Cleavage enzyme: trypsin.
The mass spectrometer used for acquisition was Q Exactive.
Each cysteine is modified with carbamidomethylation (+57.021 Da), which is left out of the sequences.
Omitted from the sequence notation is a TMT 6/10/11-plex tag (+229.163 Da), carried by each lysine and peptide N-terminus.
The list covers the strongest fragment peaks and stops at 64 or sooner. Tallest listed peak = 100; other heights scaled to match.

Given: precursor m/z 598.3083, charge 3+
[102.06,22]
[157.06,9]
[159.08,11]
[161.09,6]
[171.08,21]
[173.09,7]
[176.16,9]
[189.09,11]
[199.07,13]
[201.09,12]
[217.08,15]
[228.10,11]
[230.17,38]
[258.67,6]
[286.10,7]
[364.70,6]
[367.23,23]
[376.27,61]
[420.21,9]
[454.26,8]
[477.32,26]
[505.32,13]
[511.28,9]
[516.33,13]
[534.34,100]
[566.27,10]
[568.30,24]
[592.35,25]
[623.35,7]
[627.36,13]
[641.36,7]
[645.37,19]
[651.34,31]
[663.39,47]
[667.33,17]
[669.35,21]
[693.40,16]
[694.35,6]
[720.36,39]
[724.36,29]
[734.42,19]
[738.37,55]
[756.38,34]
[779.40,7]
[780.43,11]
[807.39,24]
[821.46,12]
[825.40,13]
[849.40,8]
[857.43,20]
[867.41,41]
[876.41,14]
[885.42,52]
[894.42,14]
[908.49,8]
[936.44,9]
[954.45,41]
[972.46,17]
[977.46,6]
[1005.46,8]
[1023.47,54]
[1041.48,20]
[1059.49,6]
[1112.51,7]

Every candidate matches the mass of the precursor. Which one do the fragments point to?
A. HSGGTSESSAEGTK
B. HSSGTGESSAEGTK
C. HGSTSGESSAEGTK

Answer: A
The counts of b and y ions that match are 16 for A, 13 for B and 13 for C.

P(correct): 99%
Ions assigned:
ion	m/z
E immonium	102.06
internal GT	159.08
internal TS-CO	161.09
internal TS-H2O	171.08
internal AE-CO	173.09
internal TS	189.09
internal SE-H2O	199.07
internal AE	201.09
internal SE	217.08
intact tag	230.17
y3-H2O++	258.67
b1	367.23
y1	376.27
b2	454.26
y2	477.32
b3	511.28
y3-H2O	516.33
y3	534.34
b4	568.30
a5	641.36
y4-H2O	645.37
b5-H2O	651.34
y4	663.39
b5	669.35
y5	734.42
b6-H2O	738.37
b6	756.38
y6	821.46
a7	857.43
b7-H2O	867.41
b7	885.42
y7	908.49
b8-H2O	954.45
b8	972.46
b9-H2O	1041.48
b9	1059.49
b10-H2O	1112.51